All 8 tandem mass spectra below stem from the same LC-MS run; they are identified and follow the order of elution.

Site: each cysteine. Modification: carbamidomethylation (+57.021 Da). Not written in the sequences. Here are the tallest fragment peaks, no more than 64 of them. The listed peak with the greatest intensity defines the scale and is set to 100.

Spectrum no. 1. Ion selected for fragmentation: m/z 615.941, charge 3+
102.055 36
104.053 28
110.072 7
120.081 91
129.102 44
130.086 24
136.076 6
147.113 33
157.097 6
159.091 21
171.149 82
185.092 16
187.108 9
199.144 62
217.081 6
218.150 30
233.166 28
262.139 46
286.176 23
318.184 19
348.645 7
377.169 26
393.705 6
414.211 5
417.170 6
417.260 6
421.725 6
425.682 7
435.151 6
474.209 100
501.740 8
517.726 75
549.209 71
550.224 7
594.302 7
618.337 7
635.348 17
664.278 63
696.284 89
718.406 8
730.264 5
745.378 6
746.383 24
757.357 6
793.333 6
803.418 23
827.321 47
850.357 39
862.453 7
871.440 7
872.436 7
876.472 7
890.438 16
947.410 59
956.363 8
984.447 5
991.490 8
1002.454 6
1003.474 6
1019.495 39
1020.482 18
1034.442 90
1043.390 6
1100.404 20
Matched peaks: y1 147.11; y2 262.14; y3 377.17; y5 549.21; y6 696.28; y6²⁺ 348.65; y7 827.32; y8 956.36; y9 1043.39; y10 1100.40; y14²⁺ 793.33; b3 417.26; b5 618.34; b6 746.38; b7 803.42; b8 890.44; b9 1019.50; b15²⁺ 850.36; y1-H2O 129.10; y1-NH3 130.09; b7-NH3²⁺ 393.71; b8-H2O 872.44; b9-NH3 1002.45; b9-NH3²⁺ 501.74; a2 233.17; a8 862.45; a9 991.49; int. SE 217.08; int. FGDD 435.15; imm E 102.06; imm M 104.05; imm F 120.08
Best candidate: FIRNSQGSEMFGDDDK (99%)
Theoretical neutral mass: 1844.7999 Da
Backbone bonds with an ion: 12 of 15
Species: Homo sapiens

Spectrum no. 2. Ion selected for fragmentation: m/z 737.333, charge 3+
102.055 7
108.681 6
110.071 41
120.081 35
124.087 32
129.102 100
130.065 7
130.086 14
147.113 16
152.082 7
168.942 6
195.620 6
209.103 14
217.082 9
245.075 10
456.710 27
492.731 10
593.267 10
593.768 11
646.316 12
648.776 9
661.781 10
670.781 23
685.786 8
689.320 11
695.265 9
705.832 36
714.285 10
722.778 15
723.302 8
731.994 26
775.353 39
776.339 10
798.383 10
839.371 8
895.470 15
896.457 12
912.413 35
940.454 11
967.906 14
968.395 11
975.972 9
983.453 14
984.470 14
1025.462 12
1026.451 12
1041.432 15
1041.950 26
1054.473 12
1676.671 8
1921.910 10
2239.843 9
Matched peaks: y5 646.32; y6 775.35; y7 912.41; y7²⁺ 456.71; y8 983.45; y9 1054.47; y10²⁺ 593.27; y16²⁺ 967.91; y17²⁺ 1041.43; b8 1025.46; y2-NH3 245.08; b14-NH3 1676.67; imm E 102.06; imm H 110.07; imm F 120.08; y10²⁺ 13C 593.77
Best candidate: KFEEFQTDMAAHEERVNE (90%)
Theoretical neutral mass: 2208.9746 Da
Backbone bonds with an ion: 8 of 17
Species: Homo sapiens

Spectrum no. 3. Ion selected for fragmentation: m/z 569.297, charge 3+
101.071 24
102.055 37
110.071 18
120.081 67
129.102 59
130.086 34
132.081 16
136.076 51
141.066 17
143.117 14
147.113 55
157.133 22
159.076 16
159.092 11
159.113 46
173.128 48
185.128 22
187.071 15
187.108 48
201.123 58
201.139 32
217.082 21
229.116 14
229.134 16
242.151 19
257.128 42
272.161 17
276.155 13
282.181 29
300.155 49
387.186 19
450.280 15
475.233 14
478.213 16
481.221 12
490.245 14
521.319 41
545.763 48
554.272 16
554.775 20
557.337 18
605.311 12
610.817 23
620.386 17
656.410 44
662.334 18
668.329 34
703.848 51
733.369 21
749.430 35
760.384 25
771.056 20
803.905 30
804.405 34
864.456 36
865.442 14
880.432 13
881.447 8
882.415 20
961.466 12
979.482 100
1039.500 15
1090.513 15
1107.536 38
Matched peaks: y1 147.11; y3 450.28; y4 521.32; y5 620.39; y6 749.43; y7 864.46; y8 979.48; y8²⁺ 490.25; y9 1107.54; y9²⁺ 554.27; y10²⁺ 610.82; y11²⁺ 668.33; y12²⁺ 703.85; y13²⁺ 760.38; y14²⁺ 803.91; b2 187.11; y1-H2O 129.10; y1-NH3 130.09; y8-H2O 961.47; y9-NH3 1090.51; y9-NH3²⁺ 545.76; b3-H2O 282.18; a2 159.11; int. LA-CO 157.13; int. AD-CO 159.08; int. SL-CO 173.13; int. LA 185.13; int. AD 187.07; int. SL 201.12; int. DL 229.12; int. LQ 242.15; int. SLA 272.16; int. LAD 300.16; int. SLAD 387.19; imm Q 101.07; imm E 102.06; imm F 120.08; y9²⁺ 13C 554.78; y14²⁺ 13C 804.41
Best candidate: VSLADLQN[Deamidated]DEVAFRK (99%)
Theoretical neutral mass: 1704.8683 Da
Backbone bonds with an ion: 13 of 14
Species: Homo sapiens

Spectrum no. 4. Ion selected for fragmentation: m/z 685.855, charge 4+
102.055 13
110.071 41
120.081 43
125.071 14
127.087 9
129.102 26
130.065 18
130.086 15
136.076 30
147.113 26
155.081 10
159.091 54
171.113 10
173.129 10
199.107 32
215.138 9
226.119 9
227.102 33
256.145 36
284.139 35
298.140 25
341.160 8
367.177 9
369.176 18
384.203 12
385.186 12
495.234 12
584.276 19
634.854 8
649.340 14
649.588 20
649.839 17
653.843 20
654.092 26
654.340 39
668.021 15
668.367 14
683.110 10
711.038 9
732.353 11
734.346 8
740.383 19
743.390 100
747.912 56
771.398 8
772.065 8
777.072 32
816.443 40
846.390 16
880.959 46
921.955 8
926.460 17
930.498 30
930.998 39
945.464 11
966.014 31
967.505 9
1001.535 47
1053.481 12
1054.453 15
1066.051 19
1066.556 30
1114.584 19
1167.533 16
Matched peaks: y12²⁺ 747.91; y13²⁺ 816.44; y14²⁺ 880.96; y15²⁺ 930.50; y16²⁺ 966.01; y17²⁺ 1001.54; y17³⁺ 668.02; y18²⁺ 1066.05; y18³⁺ 711.04; y19²⁺ 1114.58; y19³⁺ 743.39; y20³⁺ 777.07; y22⁴⁺ 653.84; b3 226.12; b5-H2O 495.23; int. GP-CO 127.09; int. GP 155.08; int. AV 171.11; int. TP 199.11; int. PE 227.10; int. PW-CO 256.15; int. PW 284.14; int. PEA 298.14; int. GPW 341.16; int. PWT-H2O 367.18; int. PEAA 369.18; int. PWT 385.19; imm E 102.06; imm H 110.07; imm F 120.08; imm W 159.09; y22⁴⁺ 13C 654.09; y22⁴⁺ 13C2 654.34; y15²⁺ 13C 931.00; y18²⁺ 13C 1066.56
Best candidate: AGPWTPEAAVEHPEAVRQLHREFL (90%)
Theoretical neutral mass: 2739.3881 Da
Backbone bonds with an ion: 11 of 23
Species: Homo sapiens
Probably co-isolated: RGPNPAFWWVNGQGDEVK [z=3] - y1 147.11; y7 732.35; b7 740.38; y8 846.39; b8 926.46; y9 945.46

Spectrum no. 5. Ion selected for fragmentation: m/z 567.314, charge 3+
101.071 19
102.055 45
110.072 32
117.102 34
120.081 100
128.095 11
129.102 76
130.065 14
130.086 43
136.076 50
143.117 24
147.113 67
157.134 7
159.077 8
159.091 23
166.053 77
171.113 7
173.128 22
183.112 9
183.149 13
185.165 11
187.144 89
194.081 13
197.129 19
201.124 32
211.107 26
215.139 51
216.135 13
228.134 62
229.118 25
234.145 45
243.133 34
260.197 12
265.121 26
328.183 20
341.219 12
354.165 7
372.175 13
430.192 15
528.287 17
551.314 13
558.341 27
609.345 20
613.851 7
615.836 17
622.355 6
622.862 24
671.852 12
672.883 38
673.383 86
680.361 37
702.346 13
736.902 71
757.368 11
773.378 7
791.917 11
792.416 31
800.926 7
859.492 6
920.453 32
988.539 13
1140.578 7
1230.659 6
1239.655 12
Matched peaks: y1 147.11; y2 234.15; y8 859.49; y9 988.54; y10²⁺ 551.31; y11 1230.66; y11²⁺ 615.84; y12²⁺ 680.36; y13²⁺ 736.90; y14²⁺ 800.93; b2 228.13; b3 341.22; y1-H2O 129.10; y1-NH3 130.09; y2-H2O 216.14; y4-NH3²⁺ 215.14; y12-NH3²⁺ 671.85; y14-H2O²⁺ 791.92; y14-NH3²⁺ 792.42; b2-NH3 211.11; int. DLV 328.18; int. LEE-H2O 354.17; int. LEE 372.18; imm Q 101.07; imm E 102.06
Best candidate: VQLEELEAARDLVSK (99%)
Theoretical neutral mass: 1698.9152 Da
Backbone bonds with an ion: 9 of 14
Species: Homo sapiens

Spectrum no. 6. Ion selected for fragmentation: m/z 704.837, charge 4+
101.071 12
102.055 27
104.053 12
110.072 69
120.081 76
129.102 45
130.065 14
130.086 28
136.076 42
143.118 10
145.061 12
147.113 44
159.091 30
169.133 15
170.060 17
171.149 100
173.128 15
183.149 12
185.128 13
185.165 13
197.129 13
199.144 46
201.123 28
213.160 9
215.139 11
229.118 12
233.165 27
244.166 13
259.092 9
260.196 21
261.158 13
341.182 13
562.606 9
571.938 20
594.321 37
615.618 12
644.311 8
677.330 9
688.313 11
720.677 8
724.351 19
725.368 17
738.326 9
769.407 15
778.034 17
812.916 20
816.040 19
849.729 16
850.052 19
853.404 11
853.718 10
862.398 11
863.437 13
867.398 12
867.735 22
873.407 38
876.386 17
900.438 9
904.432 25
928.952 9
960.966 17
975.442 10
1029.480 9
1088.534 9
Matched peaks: y1 147.11; y2 260.20; y9²⁺ 594.32; y11²⁺ 725.37; y15²⁺ 904.43; y16²⁺ 960.97; y21³⁺ 816.04; y22³⁺ 849.73; y23³⁺ 873.41; b2 199.14; y1-H2O 129.10; y1-NH3 130.09; y14-NH3²⁺ 867.40; a2 171.15; int. FI-CO 233.17; int. FI 261.16; imm Q 101.07; imm E 102.06; imm M 104.05; imm H 110.07; imm F 120.08
Best candidate: VVATN[Deamidated]GDTHLGGEDFDQRVMEHFIK (90%)
Theoretical neutral mass: 2815.3235 Da
Backbone bonds with an ion: 9 of 24
Species: Homo sapiens

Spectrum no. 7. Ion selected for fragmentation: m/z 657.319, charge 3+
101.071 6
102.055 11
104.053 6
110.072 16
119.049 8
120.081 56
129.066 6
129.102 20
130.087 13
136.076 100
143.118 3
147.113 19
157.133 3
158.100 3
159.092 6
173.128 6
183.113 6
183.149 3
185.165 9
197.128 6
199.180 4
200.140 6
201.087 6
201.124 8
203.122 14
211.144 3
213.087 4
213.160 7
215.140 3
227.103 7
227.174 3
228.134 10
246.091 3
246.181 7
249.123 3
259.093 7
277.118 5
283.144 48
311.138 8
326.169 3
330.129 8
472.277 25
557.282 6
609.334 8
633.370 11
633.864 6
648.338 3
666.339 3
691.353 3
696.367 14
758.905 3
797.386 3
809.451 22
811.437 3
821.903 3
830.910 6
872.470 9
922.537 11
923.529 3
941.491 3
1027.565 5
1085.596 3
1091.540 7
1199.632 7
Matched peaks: y1 147.11; y2 246.18; y4 472.28; y5 609.33; y6 696.37; y7 809.45; y8 922.54; y9 1085.60; y10 1199.63; b2 311.14; y1-H2O 129.10; y1-NH3 130.09; a2 283.14; int. LS-CO 173.13; int. LS-H2O 183.11; int. LL-CO 199.18; int. EA 201.09; int. LS 201.12; int. PE 227.10; int. LL 227.17; int. MN 246.09; int. FE-CO 249.12; int. EE 259.09; int. FE 277.12; int. PEV 326.17; int. EEA 330.13; imm E 102.06; imm M 104.05; imm H 110.07; imm F 120.08; imm Y 136.08
Best candidate: YFEEAMNYLLSHPEVK (99%)
Theoretical neutral mass: 1968.9292 Da
Backbone bonds with an ion: 10 of 15
Species: Homo sapiens

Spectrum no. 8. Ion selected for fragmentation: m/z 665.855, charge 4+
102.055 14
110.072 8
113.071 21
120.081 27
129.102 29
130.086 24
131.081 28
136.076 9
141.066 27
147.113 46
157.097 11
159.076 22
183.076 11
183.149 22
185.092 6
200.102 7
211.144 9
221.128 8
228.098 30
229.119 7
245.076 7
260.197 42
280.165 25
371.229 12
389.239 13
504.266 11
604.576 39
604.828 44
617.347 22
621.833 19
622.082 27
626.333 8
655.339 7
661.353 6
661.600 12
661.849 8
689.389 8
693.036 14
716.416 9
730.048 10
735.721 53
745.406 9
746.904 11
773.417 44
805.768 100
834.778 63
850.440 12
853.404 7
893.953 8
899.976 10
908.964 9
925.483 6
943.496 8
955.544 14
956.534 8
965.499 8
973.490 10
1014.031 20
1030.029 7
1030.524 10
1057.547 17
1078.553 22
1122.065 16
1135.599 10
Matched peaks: y1 147.11; y2 260.20; y3 389.24; y4 504.27; y5 617.35; y6 716.42; y12²⁺ 689.39; y13²⁺ 746.90; y17³⁺ 655.34; y18³⁺ 693.04; y19³⁺ 735.72; y20³⁺ 773.42; y21³⁺ 805.77; y21⁴⁺ 604.58; y22³⁺ 834.78; y22⁴⁺ 626.33; b2 159.08; b16²⁺ 893.95; y1-H2O 129.10; y1-NH3 130.09; y3-H2O 371.23; b2-H2O 141.07; b3-H2O 228.10; a2 131.08; p-H2O⁴⁺ 661.35; p-NH3⁴⁺ 661.60; int. SP-CO 157.10; int. PL-CO 183.15; int. SP 185.09; int. PL 211.14; int. ID 229.12; int. ED 245.08; imm E 102.06; imm F 120.08; y21⁴⁺ 13C 604.83; p-NH3⁴⁺ 13C 661.85
Best candidate: GTSPLQIDRAEDRSIFSAVLDELK (99%)
Theoretical neutral mass: 2659.3817 Da
Backbone bonds with an ion: 15 of 23
Species: Homo sapiens

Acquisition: The material is from Homo sapiens. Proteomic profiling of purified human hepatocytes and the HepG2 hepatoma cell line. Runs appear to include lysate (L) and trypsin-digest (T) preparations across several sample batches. Proteins analysed by LC-MS/MS on a Q Exactive. Recorded for this sample: method: Q Exactive, LC-MS/MS. Fragmented by HCD.